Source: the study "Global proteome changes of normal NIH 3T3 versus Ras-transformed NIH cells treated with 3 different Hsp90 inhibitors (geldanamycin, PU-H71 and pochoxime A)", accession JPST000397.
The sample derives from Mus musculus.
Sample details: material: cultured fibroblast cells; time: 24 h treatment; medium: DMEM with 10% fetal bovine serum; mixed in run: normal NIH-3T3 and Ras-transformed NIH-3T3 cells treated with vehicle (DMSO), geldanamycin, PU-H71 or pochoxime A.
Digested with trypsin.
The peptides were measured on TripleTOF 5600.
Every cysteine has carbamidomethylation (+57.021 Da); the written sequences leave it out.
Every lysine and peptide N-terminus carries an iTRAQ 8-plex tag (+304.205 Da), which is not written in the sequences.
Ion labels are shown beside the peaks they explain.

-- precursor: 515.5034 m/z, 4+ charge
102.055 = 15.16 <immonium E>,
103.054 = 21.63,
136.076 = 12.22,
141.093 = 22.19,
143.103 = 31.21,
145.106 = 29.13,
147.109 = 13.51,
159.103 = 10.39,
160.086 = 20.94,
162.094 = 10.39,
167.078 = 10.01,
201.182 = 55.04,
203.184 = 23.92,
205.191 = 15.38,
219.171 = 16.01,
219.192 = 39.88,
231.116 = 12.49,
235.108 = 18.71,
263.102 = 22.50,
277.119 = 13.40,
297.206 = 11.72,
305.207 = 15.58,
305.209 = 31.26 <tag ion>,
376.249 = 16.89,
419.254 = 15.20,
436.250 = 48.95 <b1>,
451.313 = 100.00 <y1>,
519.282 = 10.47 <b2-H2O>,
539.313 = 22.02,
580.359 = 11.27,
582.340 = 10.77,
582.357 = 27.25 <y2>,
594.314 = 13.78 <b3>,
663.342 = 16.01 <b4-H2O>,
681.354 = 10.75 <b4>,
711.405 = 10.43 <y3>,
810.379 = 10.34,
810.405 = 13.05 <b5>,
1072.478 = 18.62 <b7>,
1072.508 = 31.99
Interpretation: MTGSEFDFEEMK - 99%
Modifications: only the fixed ones | Calculated monoisotopic mass: 2057.9899 Da | Mass error: -2.6 ppm | Share of listed intensity explained: 37% | Organism: Mus musculus | Neutral mass: 2057.984 Da | Order not fixed by the main ion series: T2-G3, F6-D7, F8-E9